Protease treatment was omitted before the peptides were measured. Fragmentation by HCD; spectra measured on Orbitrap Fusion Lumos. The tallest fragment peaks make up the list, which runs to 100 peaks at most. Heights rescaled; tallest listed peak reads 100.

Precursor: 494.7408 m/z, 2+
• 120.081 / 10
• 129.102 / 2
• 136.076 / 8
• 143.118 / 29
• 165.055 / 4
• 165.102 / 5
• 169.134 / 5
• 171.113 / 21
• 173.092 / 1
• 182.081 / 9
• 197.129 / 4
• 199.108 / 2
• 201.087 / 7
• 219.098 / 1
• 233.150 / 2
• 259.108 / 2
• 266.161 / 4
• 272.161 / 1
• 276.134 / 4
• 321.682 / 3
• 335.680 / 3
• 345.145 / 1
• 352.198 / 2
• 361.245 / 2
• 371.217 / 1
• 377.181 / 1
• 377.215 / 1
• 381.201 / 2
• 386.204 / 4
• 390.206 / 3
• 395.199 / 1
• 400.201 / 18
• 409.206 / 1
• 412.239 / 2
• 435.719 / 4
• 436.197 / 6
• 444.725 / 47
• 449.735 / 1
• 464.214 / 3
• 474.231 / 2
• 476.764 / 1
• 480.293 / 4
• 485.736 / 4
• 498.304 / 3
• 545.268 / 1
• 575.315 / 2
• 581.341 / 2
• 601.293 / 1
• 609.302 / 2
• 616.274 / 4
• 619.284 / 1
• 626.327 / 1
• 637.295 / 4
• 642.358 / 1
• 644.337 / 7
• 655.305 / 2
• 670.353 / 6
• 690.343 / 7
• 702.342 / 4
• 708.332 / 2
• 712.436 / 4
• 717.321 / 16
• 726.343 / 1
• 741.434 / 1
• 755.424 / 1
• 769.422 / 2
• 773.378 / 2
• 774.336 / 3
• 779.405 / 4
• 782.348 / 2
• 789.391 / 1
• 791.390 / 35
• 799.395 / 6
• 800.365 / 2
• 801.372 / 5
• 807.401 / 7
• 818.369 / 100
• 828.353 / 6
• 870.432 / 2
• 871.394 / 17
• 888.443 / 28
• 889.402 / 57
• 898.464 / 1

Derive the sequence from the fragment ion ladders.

The 2+ precursor ion, m/z 494.7408, has neutral mass 987.467 Da.

The y series is read from the C-terminus and starts from water plus a proton (19.018):
y1 182.081: +163.063 = Y
y2 345.145: +163.064 = Y
y4 616.274: +271.129 = perhaps D + R (order unknown)
y5 717.321: +101.047 = T
y6 818.369: +101.048 = T
y7 889.402: +71.033 = A
Subtract the last y ion from the whole peptide (MH+): 99.07 = V

b ladder (N-terminus first), start = proton (1.007):
b2 171.113: +170.106 = perhaps A + V, or G + L/I (order unknown)
b3 272.161: +101.048 = T
b ion 644.337: +372.176 = maybe W + W
b ion 807.401: +163.064 = Y
Whole peptide (MH+, less water) minus the last b ion: 163.06 = Y

The steps fix VATT(271.129 Da)YY, where a mass stands for residues that they leave open.

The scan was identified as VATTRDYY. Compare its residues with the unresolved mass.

RD weighs 271.128, for the gap of 271.129.
The peptide's calculated mass is 987.466 Da.

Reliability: firm
Assignments: {"182.08": "y(1)", "345.15": "y(2)", "616.27": "y(4)", "717.32": "y(5)", "818.37": "y(6)", "889.40": "y(7)", "171.11": "b(2)", "272.16": "b(3)", "644.34": "b(6)", "807.40": "b(7)", "800.37": "y(6)-H2O", "871.39": "y(7)-H2O", "436.20": "y(7)-H2O²⁺", "626.33": "b(6)-H2O", "789.39": "b(7)-H2O", "395.20": "b(7)-H2O²⁺", "143.12": "a(2)", "779.41": "a(7)", "485.74": "p-H2O²⁺", "173.09": "AT internal", "474.23": "TTRD internal", "136.08": "imm Y"}